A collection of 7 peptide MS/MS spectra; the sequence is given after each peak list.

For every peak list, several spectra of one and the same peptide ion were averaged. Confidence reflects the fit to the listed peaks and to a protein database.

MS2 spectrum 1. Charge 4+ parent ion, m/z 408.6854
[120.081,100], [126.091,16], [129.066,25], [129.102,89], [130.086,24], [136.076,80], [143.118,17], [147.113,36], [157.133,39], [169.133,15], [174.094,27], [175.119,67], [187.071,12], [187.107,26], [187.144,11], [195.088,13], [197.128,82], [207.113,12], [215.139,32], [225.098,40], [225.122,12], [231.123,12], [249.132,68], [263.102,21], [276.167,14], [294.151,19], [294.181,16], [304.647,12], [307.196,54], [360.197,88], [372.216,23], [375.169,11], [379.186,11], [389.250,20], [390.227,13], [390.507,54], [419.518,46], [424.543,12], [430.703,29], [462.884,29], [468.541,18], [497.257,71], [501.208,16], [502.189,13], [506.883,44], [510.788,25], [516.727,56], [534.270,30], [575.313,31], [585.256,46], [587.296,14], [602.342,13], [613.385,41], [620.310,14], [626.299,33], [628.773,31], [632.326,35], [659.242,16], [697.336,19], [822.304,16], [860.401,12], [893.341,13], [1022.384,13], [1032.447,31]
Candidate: LN(+0.98)FSHGDYAEHGQR (confident)
Chemical formula: C70H98N22O24
Assigned peaks: y1 175.119, y3 360.197, y4 497.257, y4(2+) 249.132, y5 626.299, y6 697.336, y7 860.401, y7(2+) 430.703, y9 1032.447, y9(2+) 516.727, y10(2+) 585.256, y10(3+) 390.507, y11(2+) 628.773, y11(3+) 419.518, y12(3+) 468.541, y13(3+) 506.883, y5-18(2+) 304.647, internal HG 195.088, internal SH 225.098, internal N(+0.98)F 263.102, internal YAEH 501.208, Imm-F 120.081, Imm-Y 136.076

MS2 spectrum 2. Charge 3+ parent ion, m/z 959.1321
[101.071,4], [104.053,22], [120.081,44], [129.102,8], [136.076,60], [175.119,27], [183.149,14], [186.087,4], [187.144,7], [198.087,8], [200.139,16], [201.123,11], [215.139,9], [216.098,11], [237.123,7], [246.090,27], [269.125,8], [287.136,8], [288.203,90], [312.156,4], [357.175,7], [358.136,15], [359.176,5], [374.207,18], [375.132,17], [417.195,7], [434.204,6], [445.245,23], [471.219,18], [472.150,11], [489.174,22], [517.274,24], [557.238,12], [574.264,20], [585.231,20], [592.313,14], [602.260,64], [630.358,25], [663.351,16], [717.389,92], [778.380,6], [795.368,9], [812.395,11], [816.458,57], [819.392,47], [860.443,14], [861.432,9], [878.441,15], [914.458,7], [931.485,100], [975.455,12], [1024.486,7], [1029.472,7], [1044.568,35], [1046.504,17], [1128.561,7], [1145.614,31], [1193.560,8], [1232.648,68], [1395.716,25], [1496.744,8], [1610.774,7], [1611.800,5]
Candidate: MNENLPLYAFAN(+0.98)TYSTLDVSLNDLR (confident)
Chemical formula: C127H195N31O43S
Assigned peaks: y1 175.119, y2 288.203, y4 517.274, y5 630.358, y6 717.389, y7 816.458, y8 931.485, y9 1044.568, y10 1145.614, y11 1232.648, y12 1395.716, y13 1496.744, y14 1611.800, b2 246.090, b3 375.132, b4 489.174, b5 602.260, b7 812.395, b8 975.455, b9 1046.504, b10 1193.560, y8-17 914.458, b4-17 472.150, b5-17 585.231, b7-17 795.368, b9-17 1029.472, a5 574.264, internal TL-28 187.144, internal SL 201.123, internal TL 215.139, internal ENL 357.175, internal NEN 358.136, internal PLY 374.207, internal STLD 417.195, internal PLYA 445.245, internal NENL 471.219, internal PLYAF 592.313, internal PLYAFA 663.351, Imm-M 104.053, Imm-F 120.081, Imm-Y 136.076

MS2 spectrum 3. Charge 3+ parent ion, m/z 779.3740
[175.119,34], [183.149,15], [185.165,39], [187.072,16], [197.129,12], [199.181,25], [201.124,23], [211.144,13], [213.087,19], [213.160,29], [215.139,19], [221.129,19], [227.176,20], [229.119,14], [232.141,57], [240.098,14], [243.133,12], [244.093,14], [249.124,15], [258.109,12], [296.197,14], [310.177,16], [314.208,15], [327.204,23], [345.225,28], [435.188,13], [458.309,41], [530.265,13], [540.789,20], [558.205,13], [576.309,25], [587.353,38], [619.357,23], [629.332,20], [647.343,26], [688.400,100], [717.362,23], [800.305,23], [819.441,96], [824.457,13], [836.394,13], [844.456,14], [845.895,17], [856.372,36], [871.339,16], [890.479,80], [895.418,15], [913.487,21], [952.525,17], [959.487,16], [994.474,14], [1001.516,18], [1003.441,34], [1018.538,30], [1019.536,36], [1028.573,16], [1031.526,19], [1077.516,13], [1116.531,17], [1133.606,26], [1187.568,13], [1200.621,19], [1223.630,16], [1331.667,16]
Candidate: LVTFGEPDESGGEQAMTELLGR (confident)
Chemical formula: C99H158N26O37S
Assigned peaks: y1 175.119, y2 232.141, y3 345.225, y4 458.309, y5 587.353, y6 688.400, y7 819.441, y8 890.479, y9 1018.538, b2 213.160, b3 314.208, b6 647.343, y9-17 1001.516, y11-17 1187.568, y16-18(2+) 836.394, y19-17(2+) 1003.441, b3-18 296.197, b6-18 629.332, a2 185.165, internal GE 187.072, internal LL-28 199.181, internal VT 201.124, internal PD 213.087, internal EL-28 215.139, internal TF-28 221.129, internal LL 227.176, internal EQ-18 240.098, internal EL 243.133, internal GGE 244.093, internal TF 249.124, internal EQ 258.109, internal TFGE 435.188, y9 isotope 1019.536

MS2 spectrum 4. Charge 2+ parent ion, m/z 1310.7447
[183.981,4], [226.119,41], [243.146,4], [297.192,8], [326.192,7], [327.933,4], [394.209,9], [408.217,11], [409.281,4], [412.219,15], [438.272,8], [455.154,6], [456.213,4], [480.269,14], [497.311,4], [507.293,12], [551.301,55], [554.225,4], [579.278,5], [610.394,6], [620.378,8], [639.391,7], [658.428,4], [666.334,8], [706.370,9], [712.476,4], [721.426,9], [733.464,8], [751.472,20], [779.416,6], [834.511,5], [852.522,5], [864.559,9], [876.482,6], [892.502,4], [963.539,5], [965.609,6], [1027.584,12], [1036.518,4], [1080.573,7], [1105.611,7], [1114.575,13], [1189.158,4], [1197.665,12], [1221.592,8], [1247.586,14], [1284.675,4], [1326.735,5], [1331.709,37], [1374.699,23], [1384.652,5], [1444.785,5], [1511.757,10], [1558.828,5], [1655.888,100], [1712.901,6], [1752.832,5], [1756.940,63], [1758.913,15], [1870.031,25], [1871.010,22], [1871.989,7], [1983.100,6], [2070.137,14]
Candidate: LLPQVSLITPNLPEAAALLDAPHAR (confident)
Chemical formula: C119H198N32O34
Assigned peaks: y4 480.269, y5 551.301, y6 666.334, y7 779.416, y8 892.502, y9 963.539, y11 1105.611, y13 1331.709, y14 1444.785, y15 1558.828, y16 1655.888, y17 1756.940, y18 1870.031, y19 1983.100, y23(2+) 1197.665, b7 751.472, b8 864.559, b9 965.609, y23-17(2+) 1189.158, b6-18 620.378, b7-18 733.464, internal PQ 226.119, internal PQVS 412.219, internal LPQV 438.272, y18 isotope 1871.010, y18 2nd isotope 1871.989

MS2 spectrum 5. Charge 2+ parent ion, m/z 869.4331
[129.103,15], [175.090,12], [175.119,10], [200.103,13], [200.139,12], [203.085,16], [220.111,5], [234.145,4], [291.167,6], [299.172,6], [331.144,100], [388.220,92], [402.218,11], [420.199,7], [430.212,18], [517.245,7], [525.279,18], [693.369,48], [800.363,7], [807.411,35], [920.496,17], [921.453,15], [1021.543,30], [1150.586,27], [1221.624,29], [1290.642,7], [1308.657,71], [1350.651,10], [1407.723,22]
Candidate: MAQVSAETINPAHPGSK (confident)
Chemical formula: C73H120N22O25S
Assigned peaks: y2 234.145, y3 291.167, y4 388.220, y5 525.279, y7 693.369, y8 807.411, y9 920.496, y10 1021.543, y11 1150.586, y12 1221.624, y13 1308.657, y14 1407.723, b2 203.085, b3 331.144, b4 430.212, b5 517.245, b13 1350.651, y1-18 129.103, y13-18 1290.642, b8-18 800.363, a2 175.090, a4 402.218, internal AQ 200.103, internal AQV 299.172, internal NPAH 420.199

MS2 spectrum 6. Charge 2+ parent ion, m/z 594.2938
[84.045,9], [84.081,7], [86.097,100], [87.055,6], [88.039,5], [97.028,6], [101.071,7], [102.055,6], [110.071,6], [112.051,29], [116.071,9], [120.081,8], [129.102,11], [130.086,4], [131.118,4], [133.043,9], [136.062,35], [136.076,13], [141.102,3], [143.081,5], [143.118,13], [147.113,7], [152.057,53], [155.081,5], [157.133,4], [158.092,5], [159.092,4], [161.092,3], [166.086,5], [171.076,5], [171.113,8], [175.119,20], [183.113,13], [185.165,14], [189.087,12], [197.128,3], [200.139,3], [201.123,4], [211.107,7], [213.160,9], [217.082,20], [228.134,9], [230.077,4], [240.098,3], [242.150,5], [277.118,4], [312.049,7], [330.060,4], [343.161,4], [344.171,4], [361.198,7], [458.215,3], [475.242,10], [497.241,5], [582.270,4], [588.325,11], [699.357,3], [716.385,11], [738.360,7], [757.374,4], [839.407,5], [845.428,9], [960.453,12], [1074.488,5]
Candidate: LNDEQLNWR (confident)
Chemical formula: C51H78N16O17
Assigned peaks: y1 175.119, y2 361.198, y3 475.242, y4 588.325, y5 716.385, y6 845.428, y7 960.453, y8 1074.488, b2 228.134, b3 343.161, y1-17 158.092, y2-17 344.171, y3-17 458.215, y5-17 699.357, b2-17 211.107, a2 200.139, Imm-E-18 84.045, Imm-L/I 86.097, Imm-N 87.055, Imm-D 88.039, Imm-Q 101.071, Imm-E 102.055, Imm-W 159.092

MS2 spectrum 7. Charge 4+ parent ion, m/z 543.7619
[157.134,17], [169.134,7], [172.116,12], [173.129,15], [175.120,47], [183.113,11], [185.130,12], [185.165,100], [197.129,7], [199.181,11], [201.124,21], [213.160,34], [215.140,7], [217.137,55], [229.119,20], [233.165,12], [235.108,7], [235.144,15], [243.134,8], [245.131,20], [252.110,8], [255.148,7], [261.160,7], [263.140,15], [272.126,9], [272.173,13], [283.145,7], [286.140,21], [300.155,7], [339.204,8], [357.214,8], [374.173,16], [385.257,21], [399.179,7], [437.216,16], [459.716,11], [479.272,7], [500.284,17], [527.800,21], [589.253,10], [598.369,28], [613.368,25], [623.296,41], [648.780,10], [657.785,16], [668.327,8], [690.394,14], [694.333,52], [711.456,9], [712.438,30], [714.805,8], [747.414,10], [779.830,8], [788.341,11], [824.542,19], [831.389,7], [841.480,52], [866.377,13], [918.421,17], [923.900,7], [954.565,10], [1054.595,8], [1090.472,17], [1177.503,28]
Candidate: LVLDGVFNHSGDSHAWFDR (confident)
Chemical formula: C98H138N28O29
Assigned peaks: y1 175.120, y3 437.216, y4 623.296, y5 694.333, y6 831.389, y7 918.421, y7(2+) 459.716, y9 1090.472, y10 1177.503, y10(2+) 589.253, y11(2+) 657.785, y12(2+) 714.805, y13(2+) 788.341, y16(2+) 923.900, b2 213.160, y11-18(2+) 648.780, y13-17(2+) 779.830, a2 185.165, internal LD-28 201.124, internal LD 229.119, internal NH 252.110, internal DGV 272.126, internal LDG 286.140, internal FNH 399.179

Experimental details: Species: Escherichia coli. The fragments were produced by HCD.